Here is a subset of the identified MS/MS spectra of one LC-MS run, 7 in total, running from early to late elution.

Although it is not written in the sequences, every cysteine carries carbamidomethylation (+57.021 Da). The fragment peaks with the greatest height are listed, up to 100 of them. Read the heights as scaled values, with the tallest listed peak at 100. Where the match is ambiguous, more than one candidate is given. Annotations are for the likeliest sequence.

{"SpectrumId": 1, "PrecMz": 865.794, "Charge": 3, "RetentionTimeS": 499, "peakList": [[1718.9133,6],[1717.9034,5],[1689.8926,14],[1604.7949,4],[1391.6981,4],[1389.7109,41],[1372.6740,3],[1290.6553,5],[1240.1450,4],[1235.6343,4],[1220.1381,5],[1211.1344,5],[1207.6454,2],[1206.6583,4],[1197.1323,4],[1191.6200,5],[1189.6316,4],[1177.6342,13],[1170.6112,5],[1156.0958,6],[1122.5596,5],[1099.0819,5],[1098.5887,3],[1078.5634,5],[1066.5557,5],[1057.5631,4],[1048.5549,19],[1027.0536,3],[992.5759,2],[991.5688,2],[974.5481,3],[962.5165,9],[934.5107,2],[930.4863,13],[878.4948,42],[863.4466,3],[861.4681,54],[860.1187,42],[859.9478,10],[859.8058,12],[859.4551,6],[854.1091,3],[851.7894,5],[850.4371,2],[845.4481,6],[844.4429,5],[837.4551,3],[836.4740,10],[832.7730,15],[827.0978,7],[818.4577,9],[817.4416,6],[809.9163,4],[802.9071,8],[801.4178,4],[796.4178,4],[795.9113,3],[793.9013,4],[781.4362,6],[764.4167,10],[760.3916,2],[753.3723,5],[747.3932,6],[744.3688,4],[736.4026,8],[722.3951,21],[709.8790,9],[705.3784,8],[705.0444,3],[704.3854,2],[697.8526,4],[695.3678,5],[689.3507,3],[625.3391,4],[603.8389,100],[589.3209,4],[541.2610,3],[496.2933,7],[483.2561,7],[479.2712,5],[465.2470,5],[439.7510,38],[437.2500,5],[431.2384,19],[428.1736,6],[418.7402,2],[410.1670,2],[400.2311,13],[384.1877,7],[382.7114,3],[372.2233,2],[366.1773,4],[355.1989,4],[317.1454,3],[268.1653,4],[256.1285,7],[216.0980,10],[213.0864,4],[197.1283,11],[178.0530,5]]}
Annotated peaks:
m/z 197.1283: b(2)+
m/z 213.0864: int. PD
m/z 216.0980: int. SQ
m/z 256.1285: int. PAS
m/z 268.1653: b(3)+
m/z 355.1989: b(4)+
m/z 382.7114: y(6)-NH3++
m/z 384.1877: int. PASQ
m/z 400.2311: y(3)+
m/z 431.2384: y(7)-NH3++
m/z 439.7510: y(7)++
m/z 465.2470: b(5)-H2O+
m/z 479.2712: int. QPRP
m/z 483.2561: b(5)+
m/z 496.2933: y(8)++
m/z 541.2610: int. PDSQI
m/z 589.3209: b(11)++
m/z 603.8389: y(10)++
m/z 695.3678: b(13)++
m/z 704.3854: int. PPQRPQ
m/z 709.8790: y(12)++
m/z 736.4026: b(7)+
m/z 764.4167: y(6)-NH3+
m/z 781.4362: y(6)+
m/z 793.9013: b(15)-H2O++
m/z 802.9071: b(15)++
m/z 817.4416: y(14)++
m/z 832.7730: y(22)+++
m/z 850.4371: b(16)-H2O++
m/z 859.4551: b(16)++
m/z 860.1187: precursor-NH3+++
m/z 861.4681: y(7)-NH3+
m/z 878.4948: y(7)+
m/z 930.4863: y(16)++
m/z 934.5107: a(9)+
m/z 962.5165: b(9)+
m/z 974.5481: y(8)-NH3+
m/z 991.5688: y(8)+
m/z 992.5759: y(8)+ isotope
m/z 1048.5549: y(18)-NH3++
m/z 1098.5887: b(20)++
m/z 1099.0819: b(20)++ isotope
m/z 1156.0958: y(20)-NH3++
m/z 1177.6342: b(11)+
m/z 1189.6316: y(10)-NH3+
m/z 1191.6200: y(21)-NH3++
m/z 1206.6583: y(10)+
m/z 1211.1344: b(22)++
m/z 1240.1450: y(22)-NH3++
m/z 1372.6740: b(13)-NH3+
m/z 1389.7109: b(13)+
m/z 1604.7949: b(15)+
m/z 1689.8926: a(16)+
m/z 1717.9034: b(16)+
m/z 1718.9133: b(16)+ isotope
Best match: VPASQPRPESKPDSQIPPQRPQR, very high, 99%
Cleavages seen: 14 of 22 | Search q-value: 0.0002 | Order taken from the database: P6-R7, P8-E9, S10-K11, P12-D13, S14-Q15, P18-R20, P21-Q22

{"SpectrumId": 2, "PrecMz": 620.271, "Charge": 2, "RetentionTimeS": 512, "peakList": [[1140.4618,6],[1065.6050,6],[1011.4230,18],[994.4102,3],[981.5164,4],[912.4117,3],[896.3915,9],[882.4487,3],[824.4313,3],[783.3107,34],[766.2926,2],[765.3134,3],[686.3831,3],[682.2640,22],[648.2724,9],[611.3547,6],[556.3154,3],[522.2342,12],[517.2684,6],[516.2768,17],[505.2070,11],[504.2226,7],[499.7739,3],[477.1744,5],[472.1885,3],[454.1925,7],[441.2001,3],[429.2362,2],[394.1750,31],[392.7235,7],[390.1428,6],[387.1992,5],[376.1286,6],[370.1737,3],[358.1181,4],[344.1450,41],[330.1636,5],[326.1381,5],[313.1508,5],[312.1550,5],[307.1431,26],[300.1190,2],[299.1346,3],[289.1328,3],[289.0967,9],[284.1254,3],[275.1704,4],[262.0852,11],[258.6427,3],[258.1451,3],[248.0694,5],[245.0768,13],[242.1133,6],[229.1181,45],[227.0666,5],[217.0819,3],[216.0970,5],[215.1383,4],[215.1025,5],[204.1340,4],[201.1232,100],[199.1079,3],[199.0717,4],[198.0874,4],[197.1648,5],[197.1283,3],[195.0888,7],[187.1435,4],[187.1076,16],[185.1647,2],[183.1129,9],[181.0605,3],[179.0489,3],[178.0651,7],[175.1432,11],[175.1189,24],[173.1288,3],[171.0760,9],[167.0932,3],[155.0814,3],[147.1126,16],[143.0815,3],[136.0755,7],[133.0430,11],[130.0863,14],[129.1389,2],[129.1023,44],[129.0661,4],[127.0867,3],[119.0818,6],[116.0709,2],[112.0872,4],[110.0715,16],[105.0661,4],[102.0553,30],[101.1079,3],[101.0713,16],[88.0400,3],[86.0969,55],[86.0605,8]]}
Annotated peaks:
m/z 86.0969: imm. L/I
m/z 88.0400: imm. D
m/z 101.0713: imm. Q
m/z 101.1079: imm. K
m/z 102.0553: imm. E
m/z 129.1023: y(1)-H2O+
m/z 130.0863: y(1)-NH3+
m/z 133.0430: imm. C(cam)
m/z 147.1126: y(1)+
m/z 187.1435: int. IT-CO
m/z 197.1283: int. IT-H2O
m/z 198.0874: int. QS-H2O
m/z 201.1232: a(2)+
m/z 215.1383: int. IT
m/z 216.0970: int. QS
m/z 217.0819: int. ED-CO
m/z 227.0666: int. ED-H2O
m/z 229.1181: b(2)+
m/z 245.0768: int. ED
m/z 248.0694: int. SC
m/z 262.0852: int. TC
m/z 289.0967: int. CQ
m/z 289.1328: y(2)-H2O+
m/z 307.1431: y(2)+
m/z 312.1550: int. DIT-H2O
m/z 326.1381: b(3)-H2O+
m/z 330.1636: int. DIT
m/z 344.1450: b(3)+
m/z 358.1181: int. CQS-H2O
m/z 376.1286: int. CQS
m/z 390.1428: int. TCQ
m/z 394.1750: y(3)+
m/z 477.1744: int. TCQS
m/z 504.2226: y(4)-H2O+
m/z 505.2070: y(4)-NH3+
m/z 522.2342: y(4)+
m/z 682.2640: y(5)+
m/z 766.2926: y(6)-NH3+
m/z 783.3107: y(6)+
m/z 896.3915: y(7)+
m/z 1011.4230: y(8)+
m/z 1140.4618: y(9)+
Best match: VEDITCQSCK, very high, 99%
Cleavages seen: 9 of 9 | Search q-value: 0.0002 | Order taken from the database: none

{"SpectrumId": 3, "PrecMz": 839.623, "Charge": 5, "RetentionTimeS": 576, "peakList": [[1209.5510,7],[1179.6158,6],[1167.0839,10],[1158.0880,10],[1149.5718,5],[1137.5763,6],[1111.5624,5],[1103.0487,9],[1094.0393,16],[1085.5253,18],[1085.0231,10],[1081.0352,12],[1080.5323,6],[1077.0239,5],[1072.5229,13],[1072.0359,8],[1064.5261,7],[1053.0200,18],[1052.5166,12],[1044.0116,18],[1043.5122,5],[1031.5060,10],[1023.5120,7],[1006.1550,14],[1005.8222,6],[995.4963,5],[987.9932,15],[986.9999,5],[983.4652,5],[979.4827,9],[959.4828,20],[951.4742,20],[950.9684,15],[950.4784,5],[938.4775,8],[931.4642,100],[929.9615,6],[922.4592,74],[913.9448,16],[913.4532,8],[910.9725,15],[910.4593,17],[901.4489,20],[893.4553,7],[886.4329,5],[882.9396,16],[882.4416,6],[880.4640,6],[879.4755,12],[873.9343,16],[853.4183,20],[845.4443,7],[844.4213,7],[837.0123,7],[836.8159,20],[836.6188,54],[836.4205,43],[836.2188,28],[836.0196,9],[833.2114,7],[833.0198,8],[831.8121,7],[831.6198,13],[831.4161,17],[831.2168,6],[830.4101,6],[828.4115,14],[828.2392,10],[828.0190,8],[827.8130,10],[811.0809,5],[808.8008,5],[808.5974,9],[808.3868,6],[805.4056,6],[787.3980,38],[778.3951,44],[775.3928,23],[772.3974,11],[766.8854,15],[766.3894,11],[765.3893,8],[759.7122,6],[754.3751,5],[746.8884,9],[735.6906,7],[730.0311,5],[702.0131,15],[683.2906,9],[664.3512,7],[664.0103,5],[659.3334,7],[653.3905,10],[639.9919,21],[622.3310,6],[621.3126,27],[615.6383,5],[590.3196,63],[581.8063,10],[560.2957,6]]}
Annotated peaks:
m/z 581.8063: y(10)-NH3++
m/z 590.3196: y(10)++
m/z 621.3126: y(17)+++
m/z 639.9919: b(17)+++
m/z 664.0103: y(18)+++
m/z 702.0131: b(19)+++
m/z 735.6906: b(20)+++
m/z 746.8884: y(13)++
m/z 759.7122: y(21)+++
m/z 765.3893: y(6)-NH3+
m/z 766.3894: y(14)-H2O++
m/z 766.8854: y(14)-NH3++
m/z 775.3928: y(14)++
m/z 778.3951: b(21)+++
m/z 830.4101: y(15)-H2O++
m/z 836.0196: precursor-H2O^5
m/z 836.2188: precursor-NH3^5
m/z 836.4205: precursor-NH3^5 isotope
m/z 836.6188: precursor-NH3^5 2nd isotope
m/z 836.8159: precursor-NH3^5 3rd isotope
m/z 873.9343: y(16)-H2O++
m/z 879.4755: y(7)+
m/z 882.4416: b(24)+++
m/z 882.9396: y(16)++
m/z 893.4553: b(16)-NH3++
m/z 901.4489: b(25)+++
m/z 922.4592: y(17)-H2O++
m/z 931.4642: y(17)++
m/z 950.4784: b(17)-H2O++
m/z 950.9684: b(17)-NH3++
m/z 951.4742: b(17)-NH3++ isotope
m/z 959.4828: b(17)++
m/z 979.4827: b(18)-NH3++
m/z 986.9999: y(18)-NH3++
m/z 987.9932: b(18)++
m/z 1005.8222: b(28)+++
m/z 1006.1550: b(28)+++ isotope
m/z 1043.5122: b(19)-H2O++
m/z 1044.0116: b(19)-NH3++
m/z 1052.5166: b(19)++
m/z 1053.0200: b(19)++ isotope
m/z 1094.0393: b(20)-H2O++
m/z 1103.0487: b(20)++
m/z 1158.0880: b(21)-H2O++
m/z 1167.0839: b(21)++
Best match: RPFRPRPPQQPTTEGGDGETKPSQGPTDGSRPEPQRPR, high, 90%
Cleavages seen: 10 of 37 | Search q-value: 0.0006 | Order taken from the database: R1-D17, S23-Q24, P26-D28, G29-R31, P32-R38

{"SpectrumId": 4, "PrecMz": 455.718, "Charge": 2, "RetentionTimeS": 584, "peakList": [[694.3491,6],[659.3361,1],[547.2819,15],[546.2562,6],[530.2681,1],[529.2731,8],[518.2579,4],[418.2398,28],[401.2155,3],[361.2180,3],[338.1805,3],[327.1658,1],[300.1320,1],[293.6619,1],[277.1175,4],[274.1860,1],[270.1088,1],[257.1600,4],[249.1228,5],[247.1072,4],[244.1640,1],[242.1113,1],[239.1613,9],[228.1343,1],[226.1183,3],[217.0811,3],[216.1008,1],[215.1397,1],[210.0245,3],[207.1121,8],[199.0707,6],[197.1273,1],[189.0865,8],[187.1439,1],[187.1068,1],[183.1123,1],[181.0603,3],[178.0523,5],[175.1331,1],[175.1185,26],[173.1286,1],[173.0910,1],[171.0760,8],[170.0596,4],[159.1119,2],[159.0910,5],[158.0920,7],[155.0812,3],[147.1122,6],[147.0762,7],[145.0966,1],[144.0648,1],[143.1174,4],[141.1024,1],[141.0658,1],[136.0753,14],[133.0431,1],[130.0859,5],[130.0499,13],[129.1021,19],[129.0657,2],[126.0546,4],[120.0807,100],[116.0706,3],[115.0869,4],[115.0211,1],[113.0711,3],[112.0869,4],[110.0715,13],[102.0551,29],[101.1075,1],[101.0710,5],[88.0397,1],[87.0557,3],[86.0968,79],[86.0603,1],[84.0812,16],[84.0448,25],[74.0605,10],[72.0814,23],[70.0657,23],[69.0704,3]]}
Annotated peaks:
m/z 72.0814: imm. V
m/z 84.0448: imm. E-H2O
m/z 102.0551: a(1)+
m/z 112.0869: imm. R-NH3
m/z 120.0807: imm. F
m/z 158.0920: y(1)-NH3+
m/z 159.1119: int. SV-CO
m/z 175.1185: y(1)+
m/z 187.1068: int. SV
m/z 189.0865: a(2)+
m/z 199.0707: b(2)-H2O+
m/z 217.0811: b(2)+
m/z 249.1228: int. FE-CO
m/z 257.1600: y(2)-NH3+
m/z 274.1860: y(2)+
m/z 277.1175: int. FE
m/z 361.2180: y(3)+
m/z 401.2155: y(4)-NH3+
m/z 418.2398: y(4)+
m/z 529.2731: y(5)-H2O+
m/z 547.2819: y(5)+
m/z 694.3491: y(6)+
Best match: ESFEGSVR, very high, 99%
Cleavages seen: 6 of 7 | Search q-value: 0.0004 | Order taken from the database: E1-S2

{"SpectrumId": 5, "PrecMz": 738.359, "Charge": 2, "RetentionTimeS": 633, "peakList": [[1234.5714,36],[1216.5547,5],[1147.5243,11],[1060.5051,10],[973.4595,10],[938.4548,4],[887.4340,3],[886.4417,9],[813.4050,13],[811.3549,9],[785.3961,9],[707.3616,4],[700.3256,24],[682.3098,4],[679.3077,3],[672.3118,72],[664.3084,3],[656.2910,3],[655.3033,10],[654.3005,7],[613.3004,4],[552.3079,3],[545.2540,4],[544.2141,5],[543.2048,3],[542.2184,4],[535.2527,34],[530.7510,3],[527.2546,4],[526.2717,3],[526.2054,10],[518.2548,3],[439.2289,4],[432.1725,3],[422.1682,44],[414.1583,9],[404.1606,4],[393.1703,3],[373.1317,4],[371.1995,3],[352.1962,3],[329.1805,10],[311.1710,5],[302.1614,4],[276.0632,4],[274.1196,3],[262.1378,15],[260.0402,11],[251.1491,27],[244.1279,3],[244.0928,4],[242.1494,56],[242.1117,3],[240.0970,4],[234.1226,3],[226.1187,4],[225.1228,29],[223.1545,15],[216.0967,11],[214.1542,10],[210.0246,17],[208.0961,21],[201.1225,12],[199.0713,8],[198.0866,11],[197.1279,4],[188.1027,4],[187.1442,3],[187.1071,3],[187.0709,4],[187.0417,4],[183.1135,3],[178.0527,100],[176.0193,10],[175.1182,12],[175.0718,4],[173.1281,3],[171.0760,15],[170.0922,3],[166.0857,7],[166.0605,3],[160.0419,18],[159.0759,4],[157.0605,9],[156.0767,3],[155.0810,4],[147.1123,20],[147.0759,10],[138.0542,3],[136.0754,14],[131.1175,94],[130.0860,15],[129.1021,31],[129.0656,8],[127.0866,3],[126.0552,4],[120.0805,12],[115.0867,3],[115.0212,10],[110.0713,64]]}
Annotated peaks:
m/z 110.0713: imm. H
m/z 129.1021: y(1)-H2O+
m/z 130.0860: y(1)-NH3+
m/z 147.0759: int. SS-CO
m/z 147.1123: y(1)+
m/z 157.0605: int. SS-H2O
m/z 175.0718: int. SS
m/z 188.1027: int. QS-CO
m/z 198.0866: int. QS-H2O
m/z 214.1542: a(2)+
m/z 216.0967: int. QS
m/z 223.1545: int. IH-CO
m/z 225.1228: b(2)-NH3+
m/z 242.1494: b(2)+
m/z 244.1279: y(2)-H2O+
m/z 251.1491: int. IH
m/z 262.1378: y(2)+
m/z 274.1196: int. LC
m/z 276.0632: int. CD
m/z 311.1710: b(3)-H2O+
m/z 329.1805: b(3)+
m/z 352.1962: int. TIH
m/z 404.1606: y(3)-H2O+
m/z 422.1682: y(3)+
m/z 439.2289: int. STIH
m/z 526.2054: int. HLCD
m/z 530.7510: y(9)++
m/z 535.2527: y(4)+
m/z 654.3005: y(5)-H2O+
m/z 672.3118: y(5)+
m/z 785.3961: y(6)+
m/z 886.4417: y(7)+
m/z 1060.5051: y(9)+
m/z 1216.5547: y(11)-H2O+
m/z 1234.5714: y(11)+
Best match: IQSSSSTIHLCDK, very high, 99%
Cleavages seen: 10 of 12 | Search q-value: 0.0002 | Order taken from the database: I1-Q2

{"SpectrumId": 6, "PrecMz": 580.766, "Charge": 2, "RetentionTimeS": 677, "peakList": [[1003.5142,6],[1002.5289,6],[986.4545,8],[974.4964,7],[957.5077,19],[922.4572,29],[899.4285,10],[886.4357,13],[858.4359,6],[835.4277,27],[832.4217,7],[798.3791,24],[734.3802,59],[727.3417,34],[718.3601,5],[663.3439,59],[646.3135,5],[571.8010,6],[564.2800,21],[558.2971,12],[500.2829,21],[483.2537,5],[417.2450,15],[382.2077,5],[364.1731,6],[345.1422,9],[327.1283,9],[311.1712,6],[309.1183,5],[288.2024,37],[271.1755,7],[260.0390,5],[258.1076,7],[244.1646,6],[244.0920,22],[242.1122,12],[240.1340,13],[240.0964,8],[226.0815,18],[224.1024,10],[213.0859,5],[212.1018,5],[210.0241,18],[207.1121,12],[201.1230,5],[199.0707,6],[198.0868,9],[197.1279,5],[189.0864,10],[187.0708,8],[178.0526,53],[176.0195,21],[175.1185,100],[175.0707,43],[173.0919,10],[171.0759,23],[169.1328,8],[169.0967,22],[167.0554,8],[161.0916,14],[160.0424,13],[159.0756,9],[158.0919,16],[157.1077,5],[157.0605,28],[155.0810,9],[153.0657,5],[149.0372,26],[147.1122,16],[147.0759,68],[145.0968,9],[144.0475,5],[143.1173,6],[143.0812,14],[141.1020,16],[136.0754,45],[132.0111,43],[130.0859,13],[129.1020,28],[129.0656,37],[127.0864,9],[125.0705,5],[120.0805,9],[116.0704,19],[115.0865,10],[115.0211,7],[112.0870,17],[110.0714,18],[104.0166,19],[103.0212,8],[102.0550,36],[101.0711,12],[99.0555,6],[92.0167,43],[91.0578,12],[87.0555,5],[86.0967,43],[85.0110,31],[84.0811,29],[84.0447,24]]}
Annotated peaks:
m/z 84.0447: imm. E-H2O
m/z 86.0967: imm. L/I
m/z 102.0550: imm. E
m/z 112.0870: imm. R-NH3
m/z 136.0754: imm. Y
m/z 147.0759: a(2)+
m/z 157.0605: b(2)-H2O+
m/z 157.1077: y(1)-H2O+
m/z 158.0919: y(1)-NH3+
m/z 175.0707: b(2)+
m/z 175.1185: y(1)+
m/z 244.0920: b(3)-H2O+
m/z 271.1755: y(2)-NH3+
m/z 288.2024: y(2)+
m/z 345.1422: b(4)-H2O+
m/z 364.1731: y(5)++
m/z 417.2450: y(3)+
m/z 500.2829: y(4)-CH4SO+
m/z 564.2800: y(4)+
m/z 663.3439: y(5)-CH4SO+
m/z 727.3417: y(5)+
m/z 734.3802: y(6)-CH4SO+
m/z 798.3791: y(6)+
m/z 835.4277: y(7)-CH4SO+
m/z 899.4285: y(7)+
m/z 922.4572: y(8)-CH4SO+
m/z 986.4545: y(8)+
Best match: SSSTAYM[Oxidation]ELR, very high, 99%
Cleavages seen: 8 of 9 | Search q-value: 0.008 | Order taken from the database: none

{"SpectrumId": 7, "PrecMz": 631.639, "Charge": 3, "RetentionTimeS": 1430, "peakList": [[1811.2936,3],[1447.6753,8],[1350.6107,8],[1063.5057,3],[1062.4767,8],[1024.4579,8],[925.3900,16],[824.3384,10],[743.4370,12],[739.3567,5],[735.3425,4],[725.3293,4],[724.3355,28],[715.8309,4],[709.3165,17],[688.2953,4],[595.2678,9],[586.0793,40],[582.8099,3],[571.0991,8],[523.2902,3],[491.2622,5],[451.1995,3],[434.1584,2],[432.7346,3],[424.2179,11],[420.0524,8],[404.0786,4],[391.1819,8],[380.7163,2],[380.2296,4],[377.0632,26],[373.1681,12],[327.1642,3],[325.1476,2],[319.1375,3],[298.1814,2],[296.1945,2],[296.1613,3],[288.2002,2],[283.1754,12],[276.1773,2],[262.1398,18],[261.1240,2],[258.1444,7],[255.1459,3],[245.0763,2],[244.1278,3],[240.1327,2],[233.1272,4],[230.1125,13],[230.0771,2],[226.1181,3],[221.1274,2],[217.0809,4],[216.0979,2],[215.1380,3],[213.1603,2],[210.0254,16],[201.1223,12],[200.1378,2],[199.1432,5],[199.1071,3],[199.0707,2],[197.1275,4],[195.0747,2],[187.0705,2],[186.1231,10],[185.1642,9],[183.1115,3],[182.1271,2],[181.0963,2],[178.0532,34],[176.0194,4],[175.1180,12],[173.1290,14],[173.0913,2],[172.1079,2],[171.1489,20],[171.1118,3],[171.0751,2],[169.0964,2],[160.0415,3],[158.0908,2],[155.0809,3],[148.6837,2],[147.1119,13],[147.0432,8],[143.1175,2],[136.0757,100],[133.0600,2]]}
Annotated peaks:
m/z 136.0757: imm. Y
m/z 147.1119: y(1)+
m/z 233.1272: a(2)+
m/z 244.1278: y(2)-H2O+
m/z 261.1240: b(2)+
m/z 262.1398: y(2)+
m/z 283.1754: int. PGK
m/z 296.1613: int. PPT
m/z 319.1375: int. NGF
m/z 327.1642: int. PTQ
m/z 373.1681: y(3)-H2O+
m/z 380.2296: int. PGKP
m/z 391.1819: y(3)+
m/z 424.2179: int. PPTQ
m/z 523.2902: int. PPTQV
m/z 595.2678: y(5)+
m/z 709.3165: y(6)+
m/z 715.8309: y(13)-NH3++
m/z 724.3355: y(13)++
m/z 824.3384: y(7)+
m/z 925.3900: y(8)+
m/z 1024.4579: y(9)+
m/z 1350.6107: y(12)+
m/z 1447.6753: y(13)+
Best match: YPGKPPTQVTDNGFEDK, very high, 99%
Cleavages seen: 11 of 16 | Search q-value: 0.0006 | Order taken from the database: Y1-P2, G3-K4, P6-Q8, G13-F14

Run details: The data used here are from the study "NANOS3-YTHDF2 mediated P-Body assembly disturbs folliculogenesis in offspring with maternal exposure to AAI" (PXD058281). The sample analysed here came from Mus musculus. The protease here was trypsin. Run on Q Exactive HF, fragmented with HCD.